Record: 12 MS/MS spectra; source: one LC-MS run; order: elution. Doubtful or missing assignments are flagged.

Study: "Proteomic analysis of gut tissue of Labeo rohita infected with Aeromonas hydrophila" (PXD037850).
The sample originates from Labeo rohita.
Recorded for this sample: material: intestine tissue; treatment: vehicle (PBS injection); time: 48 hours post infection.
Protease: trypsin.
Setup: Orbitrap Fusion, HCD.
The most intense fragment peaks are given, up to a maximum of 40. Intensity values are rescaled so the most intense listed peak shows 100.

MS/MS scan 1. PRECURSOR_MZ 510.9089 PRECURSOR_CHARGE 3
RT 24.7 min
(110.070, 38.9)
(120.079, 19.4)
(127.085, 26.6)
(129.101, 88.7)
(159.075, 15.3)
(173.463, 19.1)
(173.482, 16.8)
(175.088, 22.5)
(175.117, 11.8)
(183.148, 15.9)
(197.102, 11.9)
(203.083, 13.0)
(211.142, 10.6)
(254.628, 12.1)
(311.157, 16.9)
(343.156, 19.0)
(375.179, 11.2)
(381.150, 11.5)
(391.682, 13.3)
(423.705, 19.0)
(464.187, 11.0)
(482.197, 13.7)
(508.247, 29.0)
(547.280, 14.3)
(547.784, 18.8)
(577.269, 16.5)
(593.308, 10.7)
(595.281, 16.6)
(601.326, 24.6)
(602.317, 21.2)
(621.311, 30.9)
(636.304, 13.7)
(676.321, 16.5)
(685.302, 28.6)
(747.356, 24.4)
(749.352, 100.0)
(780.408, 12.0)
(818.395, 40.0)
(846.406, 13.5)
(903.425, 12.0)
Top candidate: GRP[Oxidation]GPM[Oxidation]GPP[Oxidation]GAP[Oxidation]GYR
Estimated confidence: 25%
Next best: GRP[Oxidation]GP[Oxidation]MGPP[Oxidation]GAP[Oxidation]GYR (confidence 15%)
The peaks do not settle the modification site.
Annotation for the leading candidate: 749.352 -> y7, 508.247 -> y4, 685.302 -> b7, 343.156 -> b7++, 423.705 -> y8++, 636.304 -> y6, 846.406 -> y8, 391.682 -> b8++, 254.628 -> y4++, 903.425 -> y9, 197.102 -> b2-NH3, 175.117 -> y1, 375.179 -> y7++

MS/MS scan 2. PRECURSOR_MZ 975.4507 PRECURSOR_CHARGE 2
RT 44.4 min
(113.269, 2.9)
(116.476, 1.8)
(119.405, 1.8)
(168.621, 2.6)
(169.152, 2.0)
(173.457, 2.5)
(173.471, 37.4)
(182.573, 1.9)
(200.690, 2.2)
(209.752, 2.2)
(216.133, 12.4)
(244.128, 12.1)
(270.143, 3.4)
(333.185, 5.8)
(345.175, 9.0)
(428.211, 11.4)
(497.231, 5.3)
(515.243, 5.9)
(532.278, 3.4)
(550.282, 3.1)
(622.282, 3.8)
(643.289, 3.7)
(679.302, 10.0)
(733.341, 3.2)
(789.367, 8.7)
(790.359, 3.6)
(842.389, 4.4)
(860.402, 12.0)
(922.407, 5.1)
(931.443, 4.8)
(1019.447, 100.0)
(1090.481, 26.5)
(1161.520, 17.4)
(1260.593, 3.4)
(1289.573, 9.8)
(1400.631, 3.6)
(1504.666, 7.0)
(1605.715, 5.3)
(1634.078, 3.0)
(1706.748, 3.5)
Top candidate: [Carbamidomethyl]-SVTTSQQAAPGWGSSDASR
Estimated confidence: 70%
Next best: -
Annotation: 1019.447 -> y10, 1090.481 -> y11, 1161.520 -> y12, 216.133 -> a2, 244.128 -> b2, 860.402 -> b8, 428.211 -> b4-H2O, 679.302 -> y7, 1289.573 -> y13, 345.175 -> b3, 789.367 -> b7, 1504.666 -> y15, 515.243 -> b5-H2O, 333.185 -> y3, 1605.715 -> y16, 922.407 -> y9, 931.443 -> b9, 842.389 -> b8-H2O, 622.282 -> y6, 1706.748 -> y17

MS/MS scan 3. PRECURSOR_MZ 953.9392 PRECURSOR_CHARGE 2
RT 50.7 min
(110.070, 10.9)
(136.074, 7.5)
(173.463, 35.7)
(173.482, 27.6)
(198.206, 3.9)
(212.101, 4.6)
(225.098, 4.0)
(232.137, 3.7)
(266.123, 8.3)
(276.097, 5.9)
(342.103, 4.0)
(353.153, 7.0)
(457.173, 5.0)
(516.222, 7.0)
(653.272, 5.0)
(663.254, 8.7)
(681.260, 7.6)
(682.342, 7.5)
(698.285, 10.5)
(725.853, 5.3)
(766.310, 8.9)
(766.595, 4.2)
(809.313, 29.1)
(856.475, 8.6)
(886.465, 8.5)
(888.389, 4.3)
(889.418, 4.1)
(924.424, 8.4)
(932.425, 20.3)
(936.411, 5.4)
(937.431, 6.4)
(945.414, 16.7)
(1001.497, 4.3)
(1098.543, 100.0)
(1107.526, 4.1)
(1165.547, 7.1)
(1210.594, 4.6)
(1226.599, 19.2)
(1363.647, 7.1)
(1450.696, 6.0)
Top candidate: [Carbamyl]-SYYSHQPDATGLNASPR
Estimated confidence: 35%
Next best: -
Annotation: 1098.543 -> y11, 809.313 -> b6, 1226.599 -> y12, 945.414 -> prec-NH3++, 110.070 -> imm(H), 766.310 -> b14-NH3++, 663.254 -> b5-H2O, 886.465 -> y9, 266.123 -> HQ internal, 681.260 -> b5, 682.342 -> y13++, 136.074 -> imm(Y), 1363.647 -> y13, 353.153 -> SHQ internal, 1450.696 -> y14, 276.097 -> b2-H2O, 725.853 -> y14++, 457.173 -> b3, 1001.497 -> y10, 225.098 -> SH internal

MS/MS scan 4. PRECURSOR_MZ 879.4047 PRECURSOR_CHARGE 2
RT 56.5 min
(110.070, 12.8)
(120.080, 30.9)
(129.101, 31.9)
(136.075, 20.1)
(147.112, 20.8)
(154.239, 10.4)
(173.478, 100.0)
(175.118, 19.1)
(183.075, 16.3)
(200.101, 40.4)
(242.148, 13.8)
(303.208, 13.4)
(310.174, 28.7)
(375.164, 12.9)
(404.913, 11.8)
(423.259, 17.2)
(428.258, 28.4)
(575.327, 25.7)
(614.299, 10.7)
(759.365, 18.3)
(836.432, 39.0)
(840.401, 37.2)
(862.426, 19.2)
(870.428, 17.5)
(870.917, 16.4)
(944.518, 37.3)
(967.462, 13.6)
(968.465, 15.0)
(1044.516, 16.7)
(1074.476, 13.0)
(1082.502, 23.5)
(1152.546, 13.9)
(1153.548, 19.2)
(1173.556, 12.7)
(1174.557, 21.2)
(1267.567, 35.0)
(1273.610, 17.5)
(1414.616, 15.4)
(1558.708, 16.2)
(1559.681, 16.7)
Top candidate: AQSGFNAN[Deamidated]NDSEVLYK
Estimated confidence: 65%
Next best: AQSGFNANN[Deamidated]DSEVLYK (confidence 25%); AQSGFN[Deamidated]ANNDSEVLYK (confidence 10%)
The peaks do not settle the modification site.
Annotation for the leading candidate: 200.101 -> b2, 1267.567 -> y11, 129.101 -> y1-H2O, 120.080 -> imm(F), 310.174 -> y2, 1082.502 -> y9, 147.112 -> y1, 136.075 -> imm(Y), 1153.548 -> y10, 423.259 -> y3, 183.075 -> b2-NH3, 1558.708 -> y14, 1414.616 -> y12, 968.465 -> y8 isotope, 967.462 -> y8

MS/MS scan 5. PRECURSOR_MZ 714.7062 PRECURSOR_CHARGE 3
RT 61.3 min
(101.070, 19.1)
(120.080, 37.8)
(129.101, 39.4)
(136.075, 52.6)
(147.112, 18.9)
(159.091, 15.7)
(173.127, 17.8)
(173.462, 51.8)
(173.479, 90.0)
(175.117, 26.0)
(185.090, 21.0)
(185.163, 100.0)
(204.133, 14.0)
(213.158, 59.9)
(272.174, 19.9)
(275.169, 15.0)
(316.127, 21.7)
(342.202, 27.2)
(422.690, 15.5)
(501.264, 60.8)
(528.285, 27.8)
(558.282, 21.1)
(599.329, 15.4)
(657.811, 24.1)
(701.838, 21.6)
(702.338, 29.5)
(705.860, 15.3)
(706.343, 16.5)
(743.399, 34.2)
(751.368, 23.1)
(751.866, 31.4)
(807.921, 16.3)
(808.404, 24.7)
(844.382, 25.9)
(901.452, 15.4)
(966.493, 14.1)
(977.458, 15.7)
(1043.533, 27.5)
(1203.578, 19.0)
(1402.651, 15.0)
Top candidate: LVEWIVAQC[Carbamidomethyl]GSGVGK[Carbamidomethyl]PEAGK
Estimated confidence: 55%
Next best: LVEWIVAQC[Carbamidomethyl]GSGVGKPE[Carbamidomethyl]AGK (confidence 20%)
The peaks do not settle the modification site.
Annotation for the leading candidate: 185.163 -> a2, 501.264 -> y5, 213.158 -> b2, 129.101 -> y1-H2O, 743.399 -> y7, 751.866 -> y15++ isotope, 702.338 -> y14++ isotope, 528.285 -> b4, 1043.533 -> y11, 342.202 -> b3, 657.811 -> y13-NH3++, 751.368 -> y15++, 316.127 -> EW internal, 701.838 -> y14++, 101.070 -> imm(Q), 1203.578 -> y12, 147.112 -> y1, 807.921 -> y16++, 159.091 -> imm(W), 275.169 -> y3, 1402.651 -> y14, 204.133 -> y2

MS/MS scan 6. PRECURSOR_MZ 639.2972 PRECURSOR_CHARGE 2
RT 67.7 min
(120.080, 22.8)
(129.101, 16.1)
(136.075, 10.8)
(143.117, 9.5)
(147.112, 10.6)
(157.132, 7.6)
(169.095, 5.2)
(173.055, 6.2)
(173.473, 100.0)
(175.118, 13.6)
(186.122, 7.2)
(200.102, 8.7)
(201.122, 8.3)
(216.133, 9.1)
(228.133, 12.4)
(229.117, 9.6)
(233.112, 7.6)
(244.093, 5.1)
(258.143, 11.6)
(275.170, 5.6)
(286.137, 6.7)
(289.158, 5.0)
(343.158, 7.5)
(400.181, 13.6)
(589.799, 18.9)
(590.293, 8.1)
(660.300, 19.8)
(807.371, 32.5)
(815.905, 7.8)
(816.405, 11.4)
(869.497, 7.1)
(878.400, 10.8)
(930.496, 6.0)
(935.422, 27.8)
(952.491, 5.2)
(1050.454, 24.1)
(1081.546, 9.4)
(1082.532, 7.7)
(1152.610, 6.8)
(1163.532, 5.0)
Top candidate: [Carbamyl]-ALDGAFNQENR
Estimated confidence: 85%
Next best: -
Mods: carbamylation on the N-terminus
Annotation: 807.371 -> y6, 935.422 -> y8, 1050.454 -> y9, 120.080 -> imm(F), 660.300 -> y5, 175.118 -> y1, 400.181 -> b4, 228.133 -> b2, 878.400 -> y7, 343.158 -> b3, 286.137 -> LDG internal, 244.093 -> DGA internal, 1163.532 -> y10, 289.158 -> y2

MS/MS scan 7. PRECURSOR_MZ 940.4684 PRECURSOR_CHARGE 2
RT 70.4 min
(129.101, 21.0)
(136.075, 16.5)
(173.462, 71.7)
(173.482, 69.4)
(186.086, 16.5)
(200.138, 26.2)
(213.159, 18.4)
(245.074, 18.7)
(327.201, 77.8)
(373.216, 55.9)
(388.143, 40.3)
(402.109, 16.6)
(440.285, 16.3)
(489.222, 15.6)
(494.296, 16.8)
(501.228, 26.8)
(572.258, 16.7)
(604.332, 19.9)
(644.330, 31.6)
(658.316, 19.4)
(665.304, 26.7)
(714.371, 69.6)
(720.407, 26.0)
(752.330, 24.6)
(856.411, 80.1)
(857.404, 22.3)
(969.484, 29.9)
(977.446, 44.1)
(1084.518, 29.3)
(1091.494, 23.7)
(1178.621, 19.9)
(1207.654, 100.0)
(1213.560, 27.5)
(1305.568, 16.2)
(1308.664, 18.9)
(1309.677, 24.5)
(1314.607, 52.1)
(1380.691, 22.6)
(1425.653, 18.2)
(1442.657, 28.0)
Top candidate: [Carbamyl]-AASDIAMTDLQPTHPIR
Estimated confidence: 30%
Next best: -
Annotation: 388.143 -> b4, 501.228 -> b5, 720.407 -> y6, 1309.677 -> y11 isotope, 1308.664 -> y11, 572.258 -> b6, 186.086 -> b2

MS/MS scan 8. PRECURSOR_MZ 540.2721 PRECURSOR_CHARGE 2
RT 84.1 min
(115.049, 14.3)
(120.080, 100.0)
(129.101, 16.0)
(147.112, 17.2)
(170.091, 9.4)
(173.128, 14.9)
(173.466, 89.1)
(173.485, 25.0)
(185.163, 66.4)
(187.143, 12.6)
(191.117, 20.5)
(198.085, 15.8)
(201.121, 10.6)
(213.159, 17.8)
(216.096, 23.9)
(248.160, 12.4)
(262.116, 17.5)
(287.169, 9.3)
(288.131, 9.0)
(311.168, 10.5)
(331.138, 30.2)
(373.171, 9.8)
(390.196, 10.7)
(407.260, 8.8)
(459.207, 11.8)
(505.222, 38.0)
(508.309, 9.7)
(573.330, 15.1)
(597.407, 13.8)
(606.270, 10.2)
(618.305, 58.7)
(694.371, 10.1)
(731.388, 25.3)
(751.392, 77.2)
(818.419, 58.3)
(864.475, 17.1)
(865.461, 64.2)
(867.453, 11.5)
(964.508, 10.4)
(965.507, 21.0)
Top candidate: [Carbamyl]-AFSIIDQDK
Estimated confidence: 80%
Next best: -
Annotation: 120.080 -> imm(F), 618.305 -> y5, 818.419 -> y7, 505.222 -> y4, 331.138 -> b3-H2O, 731.388 -> y6, 262.116 -> b2, 147.112 -> y1, 129.101 -> y1-H2O, 115.049 -> b1, 390.196 -> y3, 373.171 -> y3-NH3

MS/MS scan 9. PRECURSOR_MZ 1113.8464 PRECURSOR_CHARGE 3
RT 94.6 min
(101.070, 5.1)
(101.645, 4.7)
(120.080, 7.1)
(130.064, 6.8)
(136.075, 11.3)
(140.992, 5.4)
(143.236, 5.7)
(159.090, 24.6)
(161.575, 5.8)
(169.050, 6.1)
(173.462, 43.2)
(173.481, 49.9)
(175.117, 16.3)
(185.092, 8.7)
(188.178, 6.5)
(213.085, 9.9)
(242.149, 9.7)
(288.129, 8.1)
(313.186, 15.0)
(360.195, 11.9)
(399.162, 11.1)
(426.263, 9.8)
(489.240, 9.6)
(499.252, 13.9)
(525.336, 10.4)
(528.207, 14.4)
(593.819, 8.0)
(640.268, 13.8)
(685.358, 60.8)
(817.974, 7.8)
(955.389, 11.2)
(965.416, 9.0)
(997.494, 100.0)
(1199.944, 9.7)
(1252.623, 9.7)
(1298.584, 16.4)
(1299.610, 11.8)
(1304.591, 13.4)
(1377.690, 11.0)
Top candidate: ALGALVDNC[Carbamidomethyl]APGLC[Carbamidomethyl]PDWETWDPSQPVENAR isolated at M+1
Estimated confidence: 90%
Next best: -
Mods: carbamidomethylation on C9 and carbamidomethylation on C14 | Taxon: Labeo rohita
Annotation: 997.494 -> y9, 685.358 -> y6, 159.090 -> imm(W), 1298.584 -> y11, 175.117 -> y1, 313.186 -> b4, 528.207 -> PDWE internal, 499.252 -> y9++, 640.268 -> PGLC[Carbamidomethyl]PD internal, 360.195 -> y3, 399.162 -> PDW internal, 525.336 -> b6, 213.085 -> PD internal, 426.263 -> b5, 242.149 -> b3, 1252.623 -> b13, 489.240 -> y4, 288.129 -> TW internal, 101.070 -> imm(Q)

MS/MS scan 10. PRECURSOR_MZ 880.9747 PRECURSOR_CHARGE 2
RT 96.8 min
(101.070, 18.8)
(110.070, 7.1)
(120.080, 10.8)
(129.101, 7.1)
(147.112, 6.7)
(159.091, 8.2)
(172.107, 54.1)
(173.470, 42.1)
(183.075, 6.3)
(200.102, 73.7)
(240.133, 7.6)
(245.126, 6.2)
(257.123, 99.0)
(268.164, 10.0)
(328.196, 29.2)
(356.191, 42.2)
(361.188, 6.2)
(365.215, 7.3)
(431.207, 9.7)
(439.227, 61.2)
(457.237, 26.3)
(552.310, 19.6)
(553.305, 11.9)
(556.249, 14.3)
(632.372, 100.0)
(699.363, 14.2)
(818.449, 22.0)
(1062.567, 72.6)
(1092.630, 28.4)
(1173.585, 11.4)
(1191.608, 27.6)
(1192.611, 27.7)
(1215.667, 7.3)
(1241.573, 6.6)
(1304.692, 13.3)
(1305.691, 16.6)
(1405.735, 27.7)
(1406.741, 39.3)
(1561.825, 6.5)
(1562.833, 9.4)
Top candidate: [Carbamidomethyl]-AAGVTIEPFWPGLFAK
Estimated confidence: 70%
Next best: -
Annotation: 632.372 -> y6, 257.123 -> b3, 200.102 -> b2, 1062.567 -> y9, 439.227 -> b5-H2O, 172.107 -> a2, 356.191 -> b4, 1406.741 -> y12 isotope, 328.196 -> a4, 1192.611 -> y10 isotope, 1405.735 -> y12, 1191.608 -> y10, 457.237 -> b5, 818.449 -> y7, 552.310 -> b6-H2O, 101.070 -> a1, 1305.691 -> y11 isotope, 699.363 -> b7, 1304.692 -> y11, 120.080 -> imm(F), 268.164 -> PGL internal, 431.207 -> PFW internal, 1562.833 -> y14 isotope, 159.091 -> imm(W), 365.215 -> y3, 129.101 -> y1-H2O, 147.112 -> y1, 1561.825 -> y14, 245.126 -> PF internal

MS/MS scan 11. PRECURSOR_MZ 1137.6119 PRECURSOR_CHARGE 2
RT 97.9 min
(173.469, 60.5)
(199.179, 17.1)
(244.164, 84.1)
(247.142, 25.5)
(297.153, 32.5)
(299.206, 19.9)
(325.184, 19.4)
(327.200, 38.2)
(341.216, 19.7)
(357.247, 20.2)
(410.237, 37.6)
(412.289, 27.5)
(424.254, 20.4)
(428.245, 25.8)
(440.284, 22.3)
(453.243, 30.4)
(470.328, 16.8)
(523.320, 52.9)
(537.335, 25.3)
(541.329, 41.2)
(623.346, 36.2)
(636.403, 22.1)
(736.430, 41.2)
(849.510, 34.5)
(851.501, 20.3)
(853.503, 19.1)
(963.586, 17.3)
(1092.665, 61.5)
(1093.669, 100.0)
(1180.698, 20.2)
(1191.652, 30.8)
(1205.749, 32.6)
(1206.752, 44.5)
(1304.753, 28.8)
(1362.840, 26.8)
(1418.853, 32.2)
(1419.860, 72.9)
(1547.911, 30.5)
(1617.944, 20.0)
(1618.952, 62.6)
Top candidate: VFIGPEYYLYESPTILALGK isolated at M+1
Estimated confidence: 50%
Next best: -
Annotation: 1191.652 -> y11, 1304.753 -> y12, 247.142 -> b2, 299.206 -> y3-H2O

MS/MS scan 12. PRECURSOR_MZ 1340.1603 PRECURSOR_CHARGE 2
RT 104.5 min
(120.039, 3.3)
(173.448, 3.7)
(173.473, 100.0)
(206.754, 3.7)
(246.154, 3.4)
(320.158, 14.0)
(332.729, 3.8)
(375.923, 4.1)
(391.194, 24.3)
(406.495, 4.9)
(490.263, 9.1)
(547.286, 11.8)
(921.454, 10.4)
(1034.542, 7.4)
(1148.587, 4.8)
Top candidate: [Carbamyl]-IYAVGVGDIEDELNNLGSETTTVAR
Estimated confidence: 40%
Next best: -
Annotation: 391.194 -> b3, 320.158 -> b2, 547.286 -> b5, 921.454 -> y9, 490.263 -> b4, 1034.542 -> y10, 1148.587 -> y11, 246.154 -> y2